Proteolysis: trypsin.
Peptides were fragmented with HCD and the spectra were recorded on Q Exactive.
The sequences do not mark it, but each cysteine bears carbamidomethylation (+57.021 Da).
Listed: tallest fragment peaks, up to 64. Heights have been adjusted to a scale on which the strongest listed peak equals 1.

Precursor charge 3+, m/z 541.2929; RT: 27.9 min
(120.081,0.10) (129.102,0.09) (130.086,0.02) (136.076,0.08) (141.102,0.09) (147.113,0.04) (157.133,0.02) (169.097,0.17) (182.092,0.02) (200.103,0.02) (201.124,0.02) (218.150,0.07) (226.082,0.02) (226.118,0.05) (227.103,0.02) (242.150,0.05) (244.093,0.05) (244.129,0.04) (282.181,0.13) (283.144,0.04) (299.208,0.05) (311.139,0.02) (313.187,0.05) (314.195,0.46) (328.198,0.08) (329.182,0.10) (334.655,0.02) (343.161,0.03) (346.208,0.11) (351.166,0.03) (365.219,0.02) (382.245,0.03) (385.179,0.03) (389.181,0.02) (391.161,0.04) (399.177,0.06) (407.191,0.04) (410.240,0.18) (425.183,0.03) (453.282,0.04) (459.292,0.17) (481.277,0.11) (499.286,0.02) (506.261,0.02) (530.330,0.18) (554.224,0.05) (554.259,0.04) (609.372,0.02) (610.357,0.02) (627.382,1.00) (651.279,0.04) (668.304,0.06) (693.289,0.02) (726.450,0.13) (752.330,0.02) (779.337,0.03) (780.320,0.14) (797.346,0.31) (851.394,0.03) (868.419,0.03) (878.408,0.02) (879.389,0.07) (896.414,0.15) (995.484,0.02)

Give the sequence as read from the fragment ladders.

Since the precursor at m/z 541.2929 has charge 3+, its neutral mass is 1620.857 Da.

y ladder from the C-terminus, baseline water + proton = 19.018:
y1 147.113: +128.095 = K
y2 218.150: +71.037 = A
y3 346.208: +128.058 = Q
y4 459.292: +113.084 = L/I
y5 530.330: +71.038 = A
y6 627.382: +97.052 = P
y7 726.450: +99.068 = V
Delta (MH+ - last y): 895.41 = a gap (residues unknown)

Reading from the N-terminal end, the b series starts at a proton (1.007):
b2 244.129: +243.122 = a gap that fits D + K, or R + S (order open)
b3 407.191: +163.062 = Y
b4 554.259: +147.068 = F
b5 668.304: +114.045 = N
b6 797.346: +129.042 = E
b7 896.414: +99.068 = V
b8 995.484: +99.070 = V

Together the steps give [243.122 Da]YFNEVVPALQAK, with each open stretch written as its mass. L = Leu or Ile.

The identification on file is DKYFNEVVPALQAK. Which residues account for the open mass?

DK accounts for the 243.122 gap (calc. 243.122).
The whole peptide comes to 1620.851 Da, against 1620.857 measured.

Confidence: confident
Peak identities:
imm F: 120.081
y1-H2O: 129.102
y1-NH3: 130.086
imm Y: 136.076
PA-CO internal: 141.102
y1: 147.113
PA internal: 169.097
QA internal: 200.103
y2-NH3: 201.124
y2: 218.150
NE-H2O internal: 226.082
b2-H2O: 226.118
b2-NH3: 227.103
LQ internal: 242.150
NE internal: 244.093
b2: 244.129
PAL internal: 282.181
YF-CO internal: 283.144
YF internal: 311.139
ALQ internal: 313.187
y6++: 314.195
y3-H2O: 328.198
y3-NH3: 329.182
b5++: 334.655
NEV internal: 343.161
y3: 346.208
b3-H2O: 389.181
FNE internal: 391.161
b6++: 399.177
b3: 407.191
PALQ internal: 410.240
YFN internal: 425.183
y4: 459.292
PALQA internal: 481.277
y5: 530.330
YFNE internal: 554.224
b4: 554.259
y6-NH3: 610.357
y6: 627.382
b5-NH3: 651.279
b5: 668.304
y7: 726.450
b6-H2O: 779.337
b6-NH3: 780.320
b6: 797.346
a7: 868.419
b7-H2O: 878.408
b7-NH3: 879.389
b7: 896.414
b8: 995.484